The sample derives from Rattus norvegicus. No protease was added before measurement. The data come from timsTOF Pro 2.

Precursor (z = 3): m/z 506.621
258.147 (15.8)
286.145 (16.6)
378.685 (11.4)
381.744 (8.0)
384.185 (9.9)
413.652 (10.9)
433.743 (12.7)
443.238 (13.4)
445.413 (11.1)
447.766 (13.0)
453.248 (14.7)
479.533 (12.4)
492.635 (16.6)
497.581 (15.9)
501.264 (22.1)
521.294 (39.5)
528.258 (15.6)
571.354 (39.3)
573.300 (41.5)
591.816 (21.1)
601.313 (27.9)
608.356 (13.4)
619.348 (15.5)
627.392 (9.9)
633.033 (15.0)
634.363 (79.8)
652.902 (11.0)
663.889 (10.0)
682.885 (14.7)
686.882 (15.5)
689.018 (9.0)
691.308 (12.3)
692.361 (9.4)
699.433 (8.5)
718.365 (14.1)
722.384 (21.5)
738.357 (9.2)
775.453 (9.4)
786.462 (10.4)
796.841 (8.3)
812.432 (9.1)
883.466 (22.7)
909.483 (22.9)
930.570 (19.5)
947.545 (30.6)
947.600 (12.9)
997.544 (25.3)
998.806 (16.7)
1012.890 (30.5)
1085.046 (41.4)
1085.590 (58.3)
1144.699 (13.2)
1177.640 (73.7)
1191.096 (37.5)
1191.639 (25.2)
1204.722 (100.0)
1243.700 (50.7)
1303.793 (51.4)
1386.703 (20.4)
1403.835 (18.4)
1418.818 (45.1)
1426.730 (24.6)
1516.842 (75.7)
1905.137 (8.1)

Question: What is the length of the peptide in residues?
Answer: It contains 13 residues.

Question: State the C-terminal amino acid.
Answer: K, lysine.

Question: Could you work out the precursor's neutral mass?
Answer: 1516.841 Da; that is (m/z − 1.00728) times 3.

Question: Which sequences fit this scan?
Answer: [+42.0106]-GDVEKGKKIFVQK - very likely, 95%

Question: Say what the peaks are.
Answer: y4 at 521.294 | y5 at 634.363 | y6++ at 381.744 | y8 at 947.600 | y10 at 1204.722 | y11 at 1303.793 | y12 at 1418.818 | b5++ at 286.145 | b7++ at 378.685 | b9 at 997.544 | b11 at 1243.700 | y2-NH3 at 258.147 | y8-NH3 at 930.570 | b7-H2O at 738.357 | b8-H2O++ at 433.743

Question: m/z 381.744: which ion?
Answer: The ion at m/z 381.744 is y6++, corresponding to the last 6 residues (KIFVQK), charge 2+.

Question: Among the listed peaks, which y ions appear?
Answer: y4, y5, y6, y8, y10, y11 and y12.

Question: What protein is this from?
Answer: Cytochrome c, somatic (Cycs, P62898), residues 2 to 14; number of other genes with the same peptide: 4.

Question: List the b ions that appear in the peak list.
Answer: b5, b7, b9 and b11.